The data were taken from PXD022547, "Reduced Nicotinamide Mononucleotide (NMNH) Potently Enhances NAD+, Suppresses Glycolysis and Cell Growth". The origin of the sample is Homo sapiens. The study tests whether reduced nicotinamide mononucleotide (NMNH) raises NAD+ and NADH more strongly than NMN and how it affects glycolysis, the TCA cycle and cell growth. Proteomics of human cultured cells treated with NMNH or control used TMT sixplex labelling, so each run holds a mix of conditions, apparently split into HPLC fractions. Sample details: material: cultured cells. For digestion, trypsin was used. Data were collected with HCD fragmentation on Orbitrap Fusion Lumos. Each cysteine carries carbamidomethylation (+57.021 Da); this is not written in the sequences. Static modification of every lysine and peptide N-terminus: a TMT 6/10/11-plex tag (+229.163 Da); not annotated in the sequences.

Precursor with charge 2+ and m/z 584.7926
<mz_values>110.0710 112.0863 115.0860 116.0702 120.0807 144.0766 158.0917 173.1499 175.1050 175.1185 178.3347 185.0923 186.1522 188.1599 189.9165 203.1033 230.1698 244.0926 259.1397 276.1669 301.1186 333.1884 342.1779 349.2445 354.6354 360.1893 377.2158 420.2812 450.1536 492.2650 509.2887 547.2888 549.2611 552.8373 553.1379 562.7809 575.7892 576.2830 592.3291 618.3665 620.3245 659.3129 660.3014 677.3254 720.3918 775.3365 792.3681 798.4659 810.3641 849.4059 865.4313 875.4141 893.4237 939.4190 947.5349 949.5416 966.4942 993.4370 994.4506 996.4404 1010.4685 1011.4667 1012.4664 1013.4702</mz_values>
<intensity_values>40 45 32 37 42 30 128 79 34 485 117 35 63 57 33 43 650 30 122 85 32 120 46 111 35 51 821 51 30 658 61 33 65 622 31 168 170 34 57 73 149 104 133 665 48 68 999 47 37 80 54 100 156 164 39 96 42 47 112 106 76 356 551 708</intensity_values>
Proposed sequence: FDQGDTTR
Certainty: 0.99
Lower-ranked matches: -
Calculated mass: 1167.5723 Da; Precursor mass error: -1.4 ppm; Backbone bonds with an ion: 5 of 7; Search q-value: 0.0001; From protein: Junctional adhesion molecule A (F11R, Q9Y624); Location: 64-71; Neutral mass: 1167.571 Da; Stretches of unproven order: F1-D2, G4-D5
Labelled peaks: 112.0863: imm R-NH3, 120.0807: imm F, 158.0917: y1-NH3+, 175.1185: y1+, 185.0923: internal TT-H2O, 203.1033: internal TT, 230.1698: whole tag, 244.0926: internal DQ, 259.1397: y2-NH3+, 276.1669: y2+, 349.2445: a1+, 360.1893: y3-NH3+, 377.2158: y3+, 492.2650: b2+, 549.2611: y5+, 575.7892: precursor-H2O++, 576.2830: precursor-NH3++, 592.3291: a3+, 620.3245: b3+, 659.3129: y6-H2O+, 660.3014: y6-NH3+, 677.3254: y6+, 775.3365: b5-NH3+, 792.3681: b5+, 875.4141: b6-H2O+, 893.4237: b6+, 994.4506: b7+